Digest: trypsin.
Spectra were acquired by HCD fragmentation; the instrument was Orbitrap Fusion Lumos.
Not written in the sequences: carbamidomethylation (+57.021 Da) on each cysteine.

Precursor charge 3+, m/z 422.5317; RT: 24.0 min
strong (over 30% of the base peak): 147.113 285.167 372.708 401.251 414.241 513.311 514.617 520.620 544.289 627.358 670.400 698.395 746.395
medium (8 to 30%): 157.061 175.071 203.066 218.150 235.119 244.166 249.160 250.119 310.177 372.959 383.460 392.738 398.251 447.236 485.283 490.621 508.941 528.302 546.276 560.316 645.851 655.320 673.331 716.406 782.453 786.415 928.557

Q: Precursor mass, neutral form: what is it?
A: 1264.573 Da, found by subtracting 1.00728 from the m/z and multiplying the difference by 3.

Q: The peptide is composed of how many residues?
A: Number of residues: 10.

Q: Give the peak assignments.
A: 147.113 y1, 310.177 y2, 447.236 y3, 544.289 y4, 673.331 y5, 786.415 y6, 203.066 b2, 655.320 y5-H2O, 175.071 a2

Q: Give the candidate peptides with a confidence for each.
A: SDNYIEPHYK
Certainty: 99%
Also possible: none close